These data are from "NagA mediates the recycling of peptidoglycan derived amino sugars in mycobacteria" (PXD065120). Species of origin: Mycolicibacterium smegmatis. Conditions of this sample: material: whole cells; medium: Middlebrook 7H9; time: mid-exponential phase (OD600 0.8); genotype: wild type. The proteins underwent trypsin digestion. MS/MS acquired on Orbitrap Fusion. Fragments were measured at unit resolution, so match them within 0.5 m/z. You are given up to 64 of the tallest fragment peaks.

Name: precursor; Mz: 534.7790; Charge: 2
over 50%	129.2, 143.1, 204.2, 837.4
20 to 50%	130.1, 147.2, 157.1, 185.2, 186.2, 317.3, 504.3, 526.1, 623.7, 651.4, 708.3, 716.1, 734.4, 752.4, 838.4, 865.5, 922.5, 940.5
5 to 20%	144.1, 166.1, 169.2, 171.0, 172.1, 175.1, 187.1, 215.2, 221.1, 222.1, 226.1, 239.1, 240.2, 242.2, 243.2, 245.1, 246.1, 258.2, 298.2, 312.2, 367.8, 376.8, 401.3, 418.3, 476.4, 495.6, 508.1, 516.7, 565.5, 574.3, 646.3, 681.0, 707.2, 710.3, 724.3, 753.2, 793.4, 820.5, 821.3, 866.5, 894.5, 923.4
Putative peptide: RMSEFTLGK (confidence 0.99)
Elemental formula: C46H77N13O14S
Calculated mass: 1067.5434 Da
Error: +0.1 ppm
Matched intensity: 44%
Cleavages seen: 5 of 8
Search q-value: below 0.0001
Residues the ladder does not order: R1-E4
Fragment assignments: 129.2: a1, 147.2: y1, 186.2: y2-H2O, 204.2: y2, 317.3: y3, 401.3: y4-NH3, 418.3: y4, 504.3: b4, 526.1: prec-H2O++, 565.5: y5, 651.4: b5, 734.4: b6-H2O, 752.4: b6, 753.2: b6 iso1, 865.5: b7, 866.5: b7 iso1, 922.5: b8, 923.4: b8 iso1